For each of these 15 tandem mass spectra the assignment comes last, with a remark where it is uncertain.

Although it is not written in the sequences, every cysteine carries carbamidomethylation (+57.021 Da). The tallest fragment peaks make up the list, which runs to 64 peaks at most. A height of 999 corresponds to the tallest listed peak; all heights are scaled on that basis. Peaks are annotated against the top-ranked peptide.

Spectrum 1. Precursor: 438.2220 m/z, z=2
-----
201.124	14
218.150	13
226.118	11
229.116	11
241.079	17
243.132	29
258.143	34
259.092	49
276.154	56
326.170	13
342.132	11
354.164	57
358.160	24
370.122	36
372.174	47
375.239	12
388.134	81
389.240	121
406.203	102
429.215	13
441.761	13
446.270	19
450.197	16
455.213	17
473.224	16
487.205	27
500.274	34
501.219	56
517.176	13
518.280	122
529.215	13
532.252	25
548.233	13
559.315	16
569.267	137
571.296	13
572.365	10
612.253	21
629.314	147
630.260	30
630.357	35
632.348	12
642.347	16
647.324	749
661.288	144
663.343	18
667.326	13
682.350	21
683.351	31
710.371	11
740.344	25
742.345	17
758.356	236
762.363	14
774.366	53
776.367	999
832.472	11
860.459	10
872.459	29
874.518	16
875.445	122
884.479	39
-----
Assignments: none
Candidates, best first: unidentified

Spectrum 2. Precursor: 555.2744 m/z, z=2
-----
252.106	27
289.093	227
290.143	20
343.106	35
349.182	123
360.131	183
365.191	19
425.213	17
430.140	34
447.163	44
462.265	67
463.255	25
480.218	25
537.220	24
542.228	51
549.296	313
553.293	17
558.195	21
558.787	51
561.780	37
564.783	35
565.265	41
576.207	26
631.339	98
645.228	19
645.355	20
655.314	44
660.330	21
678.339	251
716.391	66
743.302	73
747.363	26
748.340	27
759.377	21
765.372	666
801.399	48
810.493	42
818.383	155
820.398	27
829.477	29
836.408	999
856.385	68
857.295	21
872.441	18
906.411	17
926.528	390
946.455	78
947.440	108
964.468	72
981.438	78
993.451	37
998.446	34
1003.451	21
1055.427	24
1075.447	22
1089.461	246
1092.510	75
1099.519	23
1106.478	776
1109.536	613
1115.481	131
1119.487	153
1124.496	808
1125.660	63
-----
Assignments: 290.143 is y2 +DR; 542.228 is y4 +HD; 655.314 is y5 +L; 818.383 is y6 +Y; 981.438 is y7 +Y; 820.398 is b6; 1109.536 is p
Candidates, best first:
#1 KYYLHDDR: 45%

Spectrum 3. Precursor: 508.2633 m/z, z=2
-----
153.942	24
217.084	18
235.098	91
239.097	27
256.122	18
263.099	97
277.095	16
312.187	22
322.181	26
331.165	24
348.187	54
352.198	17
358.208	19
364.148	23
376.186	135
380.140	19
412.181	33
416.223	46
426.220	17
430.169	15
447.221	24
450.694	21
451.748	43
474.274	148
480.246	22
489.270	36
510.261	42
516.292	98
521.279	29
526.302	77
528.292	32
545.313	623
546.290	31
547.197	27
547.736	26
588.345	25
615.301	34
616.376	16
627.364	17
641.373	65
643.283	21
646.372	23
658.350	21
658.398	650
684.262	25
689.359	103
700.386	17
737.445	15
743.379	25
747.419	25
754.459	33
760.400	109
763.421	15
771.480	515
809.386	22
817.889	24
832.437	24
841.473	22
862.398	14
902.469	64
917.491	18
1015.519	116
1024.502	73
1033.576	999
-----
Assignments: 526.302 is y4; 689.359 is y5 +Y; 760.400 is y6 +A; 416.223 is y7^2 +A; 902.469 is y8 +A; 451.748 is y8^2; 743.379 is y6-17; 1015.519 is p
Candidates, best first:
#1 [Acetyl]-AAAAYEHLK: 65%

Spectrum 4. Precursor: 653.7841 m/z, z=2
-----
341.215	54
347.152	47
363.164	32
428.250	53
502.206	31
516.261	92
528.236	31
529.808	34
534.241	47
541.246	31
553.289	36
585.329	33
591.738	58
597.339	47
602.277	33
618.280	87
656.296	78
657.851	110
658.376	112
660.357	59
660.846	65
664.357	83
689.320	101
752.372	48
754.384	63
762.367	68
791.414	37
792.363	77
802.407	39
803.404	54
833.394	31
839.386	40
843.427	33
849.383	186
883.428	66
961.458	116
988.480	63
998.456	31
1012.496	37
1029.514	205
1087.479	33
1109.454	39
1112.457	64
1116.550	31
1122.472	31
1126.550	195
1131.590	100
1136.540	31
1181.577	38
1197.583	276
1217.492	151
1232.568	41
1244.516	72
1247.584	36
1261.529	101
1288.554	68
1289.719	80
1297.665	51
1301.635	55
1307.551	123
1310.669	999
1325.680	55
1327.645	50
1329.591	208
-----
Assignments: 534.241 is y5
Candidates, best first:
#1 EQANSGWGNGMR: 55%

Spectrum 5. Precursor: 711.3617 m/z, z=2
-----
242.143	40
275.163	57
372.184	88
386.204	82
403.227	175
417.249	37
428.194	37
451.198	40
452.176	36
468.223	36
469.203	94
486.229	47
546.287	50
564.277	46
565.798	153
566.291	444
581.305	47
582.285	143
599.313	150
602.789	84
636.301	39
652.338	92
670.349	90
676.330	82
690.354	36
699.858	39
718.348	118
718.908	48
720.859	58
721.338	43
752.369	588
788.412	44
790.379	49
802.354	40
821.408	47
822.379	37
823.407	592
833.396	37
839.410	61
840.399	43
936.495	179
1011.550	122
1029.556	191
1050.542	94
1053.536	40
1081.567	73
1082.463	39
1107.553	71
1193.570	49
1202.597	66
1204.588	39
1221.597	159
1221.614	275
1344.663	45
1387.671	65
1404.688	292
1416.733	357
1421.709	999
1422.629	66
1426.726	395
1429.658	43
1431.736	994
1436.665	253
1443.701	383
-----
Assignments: none
Candidates, best first: not identified

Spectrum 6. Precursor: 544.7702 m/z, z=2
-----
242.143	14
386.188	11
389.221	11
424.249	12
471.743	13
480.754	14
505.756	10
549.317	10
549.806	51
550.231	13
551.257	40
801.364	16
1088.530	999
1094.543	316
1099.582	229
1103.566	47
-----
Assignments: none
Candidates, best first: unknown

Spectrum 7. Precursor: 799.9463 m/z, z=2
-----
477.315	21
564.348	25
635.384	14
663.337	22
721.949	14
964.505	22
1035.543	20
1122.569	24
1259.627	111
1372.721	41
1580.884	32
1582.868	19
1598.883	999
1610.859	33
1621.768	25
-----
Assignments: none
Candidates, best first: no reliable match

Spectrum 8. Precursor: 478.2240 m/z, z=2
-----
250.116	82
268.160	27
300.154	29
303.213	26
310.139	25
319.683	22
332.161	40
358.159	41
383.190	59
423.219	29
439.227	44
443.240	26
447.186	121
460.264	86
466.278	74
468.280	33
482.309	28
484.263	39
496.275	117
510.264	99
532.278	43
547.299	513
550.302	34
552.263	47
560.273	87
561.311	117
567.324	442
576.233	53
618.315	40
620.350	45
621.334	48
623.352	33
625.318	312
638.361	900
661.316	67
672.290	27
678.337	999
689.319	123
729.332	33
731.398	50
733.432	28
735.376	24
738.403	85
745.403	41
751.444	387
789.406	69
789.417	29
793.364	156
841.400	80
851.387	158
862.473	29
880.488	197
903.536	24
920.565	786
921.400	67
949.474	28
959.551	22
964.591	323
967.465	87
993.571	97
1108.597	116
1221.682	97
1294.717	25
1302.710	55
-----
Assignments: none
Candidates, best first: no reliable match

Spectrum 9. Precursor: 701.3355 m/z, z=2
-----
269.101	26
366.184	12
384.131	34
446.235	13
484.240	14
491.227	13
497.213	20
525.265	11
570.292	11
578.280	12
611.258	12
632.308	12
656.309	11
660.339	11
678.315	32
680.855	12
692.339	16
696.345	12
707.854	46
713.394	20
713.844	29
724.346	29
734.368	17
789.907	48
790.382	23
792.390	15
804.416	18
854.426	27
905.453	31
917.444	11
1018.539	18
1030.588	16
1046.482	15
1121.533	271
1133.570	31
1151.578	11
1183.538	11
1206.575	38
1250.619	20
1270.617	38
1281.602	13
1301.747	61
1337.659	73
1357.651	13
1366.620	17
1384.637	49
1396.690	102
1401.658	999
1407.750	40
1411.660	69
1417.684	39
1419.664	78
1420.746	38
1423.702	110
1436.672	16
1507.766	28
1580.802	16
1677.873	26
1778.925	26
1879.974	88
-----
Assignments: 678.315 is y6; 905.453 is y8 +NI; 1018.539 is y9 +L; 1133.570 is y10 +D; 1270.617 is y11 +H; 384.131 is b3 +MHD; 497.213 is b4 +L; 611.258 is b5 +N; 724.346 is b6 +I; 696.345 is a6; 692.339 is p-18^2; 1401.658 is p
Candidates, best first:
#1 MHDLNIAM[Oxidation]DGLR: 80%
#2 MHDLNLAM[Oxidation]DGLR: 10%
The I/L forms fit the peaks equally well.

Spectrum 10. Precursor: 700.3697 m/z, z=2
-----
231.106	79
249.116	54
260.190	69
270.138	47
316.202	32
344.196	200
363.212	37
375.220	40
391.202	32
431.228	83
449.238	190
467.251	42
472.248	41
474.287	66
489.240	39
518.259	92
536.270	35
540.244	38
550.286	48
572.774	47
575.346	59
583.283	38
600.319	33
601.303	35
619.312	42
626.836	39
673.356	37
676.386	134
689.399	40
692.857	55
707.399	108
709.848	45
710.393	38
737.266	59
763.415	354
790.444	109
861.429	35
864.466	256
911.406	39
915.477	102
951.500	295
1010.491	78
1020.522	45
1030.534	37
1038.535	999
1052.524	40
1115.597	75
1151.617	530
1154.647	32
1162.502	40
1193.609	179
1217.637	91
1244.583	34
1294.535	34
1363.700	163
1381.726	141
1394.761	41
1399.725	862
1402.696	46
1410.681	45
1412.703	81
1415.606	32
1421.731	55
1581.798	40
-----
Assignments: none
Candidates, best first: unidentified

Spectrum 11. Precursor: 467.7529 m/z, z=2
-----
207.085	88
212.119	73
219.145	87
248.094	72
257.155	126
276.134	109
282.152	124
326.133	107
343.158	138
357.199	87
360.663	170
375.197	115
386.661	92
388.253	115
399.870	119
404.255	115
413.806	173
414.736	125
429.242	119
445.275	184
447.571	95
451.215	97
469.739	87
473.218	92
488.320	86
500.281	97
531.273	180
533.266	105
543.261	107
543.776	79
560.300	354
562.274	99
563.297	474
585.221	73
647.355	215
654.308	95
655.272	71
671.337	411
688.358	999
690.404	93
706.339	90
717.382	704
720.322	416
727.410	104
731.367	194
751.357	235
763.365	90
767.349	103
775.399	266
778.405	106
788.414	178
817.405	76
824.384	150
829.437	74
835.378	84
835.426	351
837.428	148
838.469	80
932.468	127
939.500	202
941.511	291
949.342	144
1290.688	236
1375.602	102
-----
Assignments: 445.275 is y4; 560.300 is y5 +D; 688.358 is y6 +Q; 835.426 is y7 +F; 375.197 is b3 +VFQ; 671.337 is y6-17; 219.145 is a2; 343.158 is int. QDV
Candidates, best first:
#1 VFQDVAQK: 80%

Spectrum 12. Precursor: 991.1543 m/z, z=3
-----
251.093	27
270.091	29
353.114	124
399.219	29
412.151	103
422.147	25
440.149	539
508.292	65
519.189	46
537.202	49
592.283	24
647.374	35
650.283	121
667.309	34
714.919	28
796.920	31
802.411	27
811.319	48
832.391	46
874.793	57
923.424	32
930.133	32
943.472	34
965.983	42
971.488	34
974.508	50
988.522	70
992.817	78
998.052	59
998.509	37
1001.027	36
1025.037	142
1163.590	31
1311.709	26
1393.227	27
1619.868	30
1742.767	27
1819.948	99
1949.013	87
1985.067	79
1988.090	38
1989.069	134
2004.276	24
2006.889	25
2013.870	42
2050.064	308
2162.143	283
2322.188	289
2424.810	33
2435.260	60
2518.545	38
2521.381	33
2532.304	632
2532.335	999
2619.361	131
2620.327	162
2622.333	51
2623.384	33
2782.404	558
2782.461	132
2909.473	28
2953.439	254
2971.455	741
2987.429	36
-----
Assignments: 1819.948 is y15; 974.508 is y16^2 +Q; 1025.037 is y17^2 +T; 2162.143 is y18 +L; 2322.188 is y19 +C; 2435.260 is y20 +L; 2532.304 is y21 +P; 2619.361 is y22 +S; 2782.404 is y23 +Y; 353.114 is b2 +[Acetyl]-M[Oxidation]Y; 440.149 is b3 +S; 537.202 is b4 +P; 650.283 is b5 +L; 965.983 is y16-17^2; 519.189 is b4-18; 412.151 is a3; 2971.455 is p
Candidates, best first:
#1 [Acetyl]-M[Oxidation]YSPLCLTQDEFHPFIEALLPHVR: 60%
#2 [Acetyl]-M[Oxidation]YSPICLTQDEFHPFIEALLPHVR: 30%
The I/L forms fit the peaks equally well.

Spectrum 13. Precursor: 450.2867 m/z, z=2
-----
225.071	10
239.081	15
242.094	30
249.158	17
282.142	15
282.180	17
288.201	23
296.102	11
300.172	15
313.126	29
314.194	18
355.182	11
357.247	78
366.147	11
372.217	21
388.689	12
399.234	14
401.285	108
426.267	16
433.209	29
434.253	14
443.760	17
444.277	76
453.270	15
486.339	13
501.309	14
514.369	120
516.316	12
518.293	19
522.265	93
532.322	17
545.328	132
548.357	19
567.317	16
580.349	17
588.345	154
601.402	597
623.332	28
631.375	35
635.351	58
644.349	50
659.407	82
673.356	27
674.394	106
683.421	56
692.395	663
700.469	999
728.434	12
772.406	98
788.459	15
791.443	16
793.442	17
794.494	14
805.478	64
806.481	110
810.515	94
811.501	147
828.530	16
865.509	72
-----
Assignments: 288.201 is y2 +IR; 401.285 is y3 +L; 514.369 is y4 +L; 601.402 is y5 +S; 700.469 is y6 +V; 828.530 is y7 +Q; 810.515 is y7-18; 811.501 is y7-17; 282.142 is b3-17
Candidates, best first:
#1 AQVSLLIR: 98%
Mods: none | Theoretical neutral mass: 898.5600 Da | Bond coverage: 6 of 7 | From protein: Prohibitin-2 (Phb2, O35129) | Residues the ladder does not order: I7-R8

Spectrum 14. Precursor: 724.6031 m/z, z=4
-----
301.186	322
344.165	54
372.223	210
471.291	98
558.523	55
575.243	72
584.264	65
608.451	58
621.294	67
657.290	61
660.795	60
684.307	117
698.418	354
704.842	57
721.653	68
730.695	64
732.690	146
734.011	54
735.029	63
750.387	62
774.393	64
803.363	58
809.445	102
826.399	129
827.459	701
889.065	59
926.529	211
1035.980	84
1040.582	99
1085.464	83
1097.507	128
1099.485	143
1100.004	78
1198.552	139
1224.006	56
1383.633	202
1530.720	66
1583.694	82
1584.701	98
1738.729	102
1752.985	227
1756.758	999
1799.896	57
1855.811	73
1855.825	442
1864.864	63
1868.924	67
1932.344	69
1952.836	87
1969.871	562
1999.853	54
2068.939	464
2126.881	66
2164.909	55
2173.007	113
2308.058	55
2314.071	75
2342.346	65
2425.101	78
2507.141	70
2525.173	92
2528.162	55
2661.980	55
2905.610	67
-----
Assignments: 301.186 is y3 +PGK; 372.223 is y4 +A; 471.291 is y5 +V; 698.418 is y7 +IN; 827.459 is y8 +E; 926.529 is y9 +V; 1040.582 is y10 +N; 1097.507 is b9; 1198.552 is b10 +T; 1383.633 is b12 +GQ; 1584.701 is b14 +NS; 1756.758 is b16 +GD; 1855.825 is b17 +V; 1969.871 is b18 +N; 657.290 is b18^3; 2068.939 is b19 +V; 1099.485 is b20^2 +E; 2425.101 is b22 +IN; 809.445 is y8-18; 1738.729 is b16-18; 1952.836 is b18-17; 2507.141 is b23-17
Candidates, best first:
#1 NHKEEMSQLTGQNSGDVNVEINVAPGK: 90%
Mods: none | Theoretical neutral mass: 2894.3828 Da | Bond coverage: 12 of 26 | From protein: Keratin, type I cytoskeletal 9 (KRT9, P35527) | Residues the ladder does not order: N1-L9, G11-Q12, N13-S14, G15-D16, I21-N22, P25-K27

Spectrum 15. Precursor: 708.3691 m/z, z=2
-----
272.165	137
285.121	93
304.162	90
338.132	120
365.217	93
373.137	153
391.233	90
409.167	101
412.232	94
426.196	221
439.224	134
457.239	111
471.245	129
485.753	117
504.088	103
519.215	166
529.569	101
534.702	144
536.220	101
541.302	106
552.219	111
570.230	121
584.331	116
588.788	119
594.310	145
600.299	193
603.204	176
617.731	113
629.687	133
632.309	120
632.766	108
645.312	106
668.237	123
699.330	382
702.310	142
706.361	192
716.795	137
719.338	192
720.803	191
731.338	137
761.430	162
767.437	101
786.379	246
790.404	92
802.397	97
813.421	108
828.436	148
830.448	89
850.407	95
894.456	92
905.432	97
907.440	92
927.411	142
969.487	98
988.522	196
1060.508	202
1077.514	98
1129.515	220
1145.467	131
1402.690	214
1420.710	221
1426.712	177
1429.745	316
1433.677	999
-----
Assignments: none
Candidates, best first: unassigned

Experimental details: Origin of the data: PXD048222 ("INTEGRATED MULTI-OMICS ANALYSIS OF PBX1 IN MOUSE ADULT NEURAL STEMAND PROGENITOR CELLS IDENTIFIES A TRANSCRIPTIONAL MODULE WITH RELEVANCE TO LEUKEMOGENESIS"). The sample material stems from Mus musculus. Cleavage enzyme: trypsin. The instrument was timsTOF Pro 2. Fragments with a clear isotope pattern were recalculated as singly charged ions.